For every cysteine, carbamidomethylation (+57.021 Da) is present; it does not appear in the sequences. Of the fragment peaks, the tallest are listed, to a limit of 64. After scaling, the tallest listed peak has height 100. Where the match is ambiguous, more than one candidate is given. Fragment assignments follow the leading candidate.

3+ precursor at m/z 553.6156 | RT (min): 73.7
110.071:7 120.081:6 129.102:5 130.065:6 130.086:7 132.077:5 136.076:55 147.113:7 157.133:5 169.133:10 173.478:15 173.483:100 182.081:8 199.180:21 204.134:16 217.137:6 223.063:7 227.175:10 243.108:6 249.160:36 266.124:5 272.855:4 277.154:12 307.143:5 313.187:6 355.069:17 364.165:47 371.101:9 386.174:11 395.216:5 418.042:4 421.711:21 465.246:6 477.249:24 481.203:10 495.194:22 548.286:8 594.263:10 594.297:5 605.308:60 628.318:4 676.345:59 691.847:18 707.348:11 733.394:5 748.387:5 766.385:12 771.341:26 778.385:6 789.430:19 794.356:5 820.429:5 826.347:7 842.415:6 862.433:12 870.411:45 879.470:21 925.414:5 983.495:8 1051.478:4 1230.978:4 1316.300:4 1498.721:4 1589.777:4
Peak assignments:
| m/z | ion |
|---|---|
| 605.308 | y6+ |
| 676.345 | y7+ |
| 136.076 | Y immonium |
| 364.165 | y3+ |
| 870.411 | b8+ |
| 249.160 | a2+ |
| 771.341 | b7+ |
| 477.249 | y4+ |
| 789.430 | y8+ |
| 691.847 | y14++ |
| 204.134 | y2+ |
| 277.154 | b2+ |
| 386.174 | b7++ |
| 548.286 | y5+ |
| 983.495 | b9+ |
| 130.086 | y1-NH3+ |
| 110.071 | H immonium |
| 147.113 | y1+ |
| 842.415 | a8+ |
| 313.187 | int. LAGA |
| 748.387 | y15++ |
| 266.124 | int. AGH |
| 129.102 | y1-H2O+ |
| 395.216 | y8++ |
Peptide call: YLAGHNDVLAGALCGK
Certainty: 99%
Could also be: none close
Monoisotopic mass: 1657.8246 Da; Share of listed intensity explained: 53%; Backbone bonds with an ion: 11 of 15; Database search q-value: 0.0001; Protein match: plant cystathionine gamma-synthase (CHLRE_03g144627v5, A8J355); Protein positions: 282-297; Organism: Chlamydomonas reinhardtii; Order not shown by the fragments: A3-D7

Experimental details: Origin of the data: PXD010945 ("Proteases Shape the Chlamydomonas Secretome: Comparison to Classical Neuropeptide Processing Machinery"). The sample analysed here came from Chlamydomonas reinhardtii. Sample details: material: soluble secretome of mating gametes; extract: SDS-PAGE gel slice, tryptic digest. Protease for the digest: trypsin. The measurements used Orbitrap Fusion as the mass spectrometer and HCD for fragmentation.